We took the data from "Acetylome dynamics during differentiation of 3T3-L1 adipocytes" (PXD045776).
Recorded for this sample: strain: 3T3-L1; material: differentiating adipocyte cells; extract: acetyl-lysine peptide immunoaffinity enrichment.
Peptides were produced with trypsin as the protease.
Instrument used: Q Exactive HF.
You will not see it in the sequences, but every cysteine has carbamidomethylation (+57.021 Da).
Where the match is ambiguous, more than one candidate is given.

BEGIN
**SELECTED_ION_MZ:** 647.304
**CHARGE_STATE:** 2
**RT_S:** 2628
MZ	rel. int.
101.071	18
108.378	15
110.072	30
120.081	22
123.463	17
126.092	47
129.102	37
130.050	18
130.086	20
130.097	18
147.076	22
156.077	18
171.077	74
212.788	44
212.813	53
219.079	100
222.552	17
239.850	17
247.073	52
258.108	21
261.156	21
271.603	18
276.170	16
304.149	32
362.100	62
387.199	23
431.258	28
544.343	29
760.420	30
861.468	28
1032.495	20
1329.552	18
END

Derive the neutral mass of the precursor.
The expression (m/z − 1.00728) × 2 evaluates to 1292.593 Da.

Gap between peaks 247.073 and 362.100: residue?
A gap of 115.027 fits aspartate (D), residue mass 115.027.

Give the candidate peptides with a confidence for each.
* DMDATSELK(+42.01)NK	very strong

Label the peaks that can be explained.
126.092 [immonium K(ac)-NH3], 129.102 [y(1)-H2O], 130.086 [y(1)-NH3], 219.079 [a(2)], 247.073 [b(2)], 261.156 [y(2)], 362.100 [b(3)], 431.258 [y(3)], 544.343 [y(4)], 760.420 [y(6)], 861.468 [y(7)]

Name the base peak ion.
It is a(2) at m/z 219.079: the first 2 residues (DM), charge 1+, minus CO.